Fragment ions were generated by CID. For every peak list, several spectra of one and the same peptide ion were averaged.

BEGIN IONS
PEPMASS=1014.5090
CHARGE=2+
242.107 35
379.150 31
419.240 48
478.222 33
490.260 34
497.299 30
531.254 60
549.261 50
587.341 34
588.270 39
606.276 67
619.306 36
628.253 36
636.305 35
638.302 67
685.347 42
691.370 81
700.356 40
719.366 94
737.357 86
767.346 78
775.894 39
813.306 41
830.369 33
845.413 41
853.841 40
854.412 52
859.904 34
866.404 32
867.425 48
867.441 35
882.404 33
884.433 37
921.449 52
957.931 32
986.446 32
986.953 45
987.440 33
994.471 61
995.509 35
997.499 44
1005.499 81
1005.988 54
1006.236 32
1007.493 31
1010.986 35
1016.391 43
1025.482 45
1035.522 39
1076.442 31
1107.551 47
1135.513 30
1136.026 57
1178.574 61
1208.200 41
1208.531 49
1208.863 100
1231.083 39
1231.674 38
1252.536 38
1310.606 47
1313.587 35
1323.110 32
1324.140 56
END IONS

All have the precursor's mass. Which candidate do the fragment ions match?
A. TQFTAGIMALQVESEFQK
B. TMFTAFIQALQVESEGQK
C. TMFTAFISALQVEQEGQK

A, peptide TQFTAGIMALQVESEFQK.

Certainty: 0.99
Peak assignments: 478.222 (b4); 531.254 (b5-H2O); 549.261 (b5); 588.270 (b6-H2O); 606.276 (b6); 638.302 (y5); 691.370 (a7); 719.366 (b7); 767.346 (y6); 775.894 (y14^2); 866.404 (y7); 921.449 (b9); 994.471 (y8); 1005.499 (precursor-H2O^2); 1005.988 (precursor-NH3^2); 1107.551 (y9); 1178.574 (y10)